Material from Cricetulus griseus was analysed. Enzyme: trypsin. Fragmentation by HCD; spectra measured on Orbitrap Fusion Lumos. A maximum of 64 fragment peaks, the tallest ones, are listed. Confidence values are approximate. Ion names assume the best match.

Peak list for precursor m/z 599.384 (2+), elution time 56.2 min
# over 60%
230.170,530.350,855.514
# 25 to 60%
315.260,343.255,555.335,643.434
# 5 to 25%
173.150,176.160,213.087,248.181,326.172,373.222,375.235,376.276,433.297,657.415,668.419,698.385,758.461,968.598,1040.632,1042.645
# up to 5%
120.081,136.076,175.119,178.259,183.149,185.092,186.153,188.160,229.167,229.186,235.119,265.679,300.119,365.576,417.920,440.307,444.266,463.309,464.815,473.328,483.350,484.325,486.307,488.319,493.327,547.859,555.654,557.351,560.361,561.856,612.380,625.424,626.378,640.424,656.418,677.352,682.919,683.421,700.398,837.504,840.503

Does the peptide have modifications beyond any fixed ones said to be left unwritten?
Yes, as follows: a TMT 6/10/11-plex tag on the N-terminus and a TMT 6/10/11-plex tag on K7.

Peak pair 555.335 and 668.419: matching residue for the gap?
It works out to 113.084, which fits leucine or isoleucine (L/I) (residue mass 113.084).

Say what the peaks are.
internal-PD-CO 185.092, internal-PD 213.087, whole tag 230.170, a1 315.260, internal-PDL 326.172, b1 343.255, y1 376.276, y2 433.297, b2 440.307, y3 530.350, b3 555.335, y4-H2O 625.424, a4 640.424, y4 643.434, b4 668.419, y5 758.461, y6-H2O 837.504, y6 855.514

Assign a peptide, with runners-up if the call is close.
(tmt)-LPDLPGK(tmt), secure, 99%

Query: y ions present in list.
y1, y2, y3, y4, y5 and y6.

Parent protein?
Alpha-2-macroglobulin (I79_001343, G3GUI1), residues 1530 to 1536 (shared; other genes: 1).

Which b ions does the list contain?
b1, b2, b3 and b4.